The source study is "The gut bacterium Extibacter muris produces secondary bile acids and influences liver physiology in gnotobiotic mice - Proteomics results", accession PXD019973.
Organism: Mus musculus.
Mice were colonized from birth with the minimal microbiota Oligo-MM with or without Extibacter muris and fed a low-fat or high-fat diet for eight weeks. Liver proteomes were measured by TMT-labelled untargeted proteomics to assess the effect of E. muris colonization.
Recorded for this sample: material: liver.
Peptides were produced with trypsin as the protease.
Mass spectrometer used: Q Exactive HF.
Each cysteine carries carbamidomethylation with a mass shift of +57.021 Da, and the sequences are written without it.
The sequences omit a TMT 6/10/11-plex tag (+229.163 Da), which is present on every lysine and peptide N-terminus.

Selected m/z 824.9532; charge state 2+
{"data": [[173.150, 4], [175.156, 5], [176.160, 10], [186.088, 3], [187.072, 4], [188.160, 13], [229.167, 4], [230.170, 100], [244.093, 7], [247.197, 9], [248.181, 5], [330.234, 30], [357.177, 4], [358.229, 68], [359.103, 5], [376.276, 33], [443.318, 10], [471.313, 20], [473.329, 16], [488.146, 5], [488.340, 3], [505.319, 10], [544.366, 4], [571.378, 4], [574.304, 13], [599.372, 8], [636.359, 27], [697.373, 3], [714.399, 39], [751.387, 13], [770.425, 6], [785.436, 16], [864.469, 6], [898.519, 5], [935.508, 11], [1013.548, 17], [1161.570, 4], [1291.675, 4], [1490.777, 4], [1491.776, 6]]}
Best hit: QIQDAIDMEK (almost certain)
Modified residues: only the fixed ones
Intensity explained: 79%
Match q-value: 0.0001
Source protein: ATP synthase peripheral stalk subunit b, mitochondrial (Atp5pb, Q9CQQ7)
Protein positions: 145-154
Organism: Mus musculus
Measured neutral mass: 1647.892 Da
Order taken from the database: none
Ion assignments:
187.07  int. DA
230.17  intact tag
244.09  int. QD
330.23  a1+
357.18  int. IQD
358.23  b1+
376.28  y1+
443.32  a2+
471.31  b2+
505.32  y2+
571.38  a3+
599.37  b3+
636.36  y3+
697.37  b4-NH3+
714.40  b4+
751.39  y4+
785.44  b5+
864.47  y5+
898.52  b6+
935.51  y6+
1013.55  b7+
1161.57  y8-NH3+
1291.68  y9+